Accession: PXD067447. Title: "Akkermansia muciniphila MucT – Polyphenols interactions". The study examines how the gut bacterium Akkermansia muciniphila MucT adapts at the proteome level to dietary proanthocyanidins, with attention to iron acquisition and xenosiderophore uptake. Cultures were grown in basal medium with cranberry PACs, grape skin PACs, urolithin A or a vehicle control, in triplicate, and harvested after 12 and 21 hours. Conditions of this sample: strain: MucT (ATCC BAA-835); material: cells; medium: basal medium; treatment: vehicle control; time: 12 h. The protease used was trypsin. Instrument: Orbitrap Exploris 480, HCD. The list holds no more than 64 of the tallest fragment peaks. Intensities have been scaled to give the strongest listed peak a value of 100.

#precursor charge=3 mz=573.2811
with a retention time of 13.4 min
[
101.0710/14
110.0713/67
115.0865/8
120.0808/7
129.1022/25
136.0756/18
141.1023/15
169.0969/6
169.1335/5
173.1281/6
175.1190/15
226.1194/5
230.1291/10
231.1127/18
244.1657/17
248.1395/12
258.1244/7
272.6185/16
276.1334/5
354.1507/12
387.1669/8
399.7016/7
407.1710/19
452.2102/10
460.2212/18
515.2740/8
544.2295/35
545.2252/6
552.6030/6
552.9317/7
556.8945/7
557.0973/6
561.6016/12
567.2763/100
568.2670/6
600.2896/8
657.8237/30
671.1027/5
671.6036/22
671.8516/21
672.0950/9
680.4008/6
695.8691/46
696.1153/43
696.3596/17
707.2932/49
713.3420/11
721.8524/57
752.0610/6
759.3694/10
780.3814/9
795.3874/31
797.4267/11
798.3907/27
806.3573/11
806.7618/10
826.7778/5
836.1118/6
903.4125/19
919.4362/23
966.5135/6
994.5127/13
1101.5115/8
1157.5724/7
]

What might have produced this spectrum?
- QFQGRPTPVYHCER (99%)

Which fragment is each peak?
101.0710 [a1] | 110.0713 [imm H] | 120.0808 [imm F] | 136.0756 [imm Y] | 175.1190 [y1] | 248.1395 [a2] | 258.1244 [b2-H2O] | 272.6185 [y4 2+] | 276.1334 [b2] | 354.1507 [y5 2+] | 387.1669 [b3-NH3] | 399.7016 [b7-NH3 2+] | 407.1710 [y3] | 452.2102 [y7 2+] | 544.2295 [y4] | 567.2763 [parent-H2O 3+] | 600.2896 [b5-NH3] | 657.8237 [y11 2+] | 696.3596 [b6-H2O] | 707.2932 [y5] | 713.3420 [y12-NH3 2+] | 721.8524 [y12 2+] | 795.3874 [y13 2+] | 798.3907 [b7-NH3] | 806.3573 [y6] | 903.4125 [y7] | 994.5127 [b9-NH3] | 1101.5115 [y9] | 1157.5724 [b10-NH3]

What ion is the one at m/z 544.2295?
The peak at m/z 544.2295 is y4: the last 4 residues (HCER), charge 1+.

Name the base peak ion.
It is parent-H2O 3+ at m/z 567.2763: the whole peptide after loss of water.

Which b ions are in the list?
b2.

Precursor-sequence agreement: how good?
m/z (calc) = 573.2791; error = +3.5 ppm.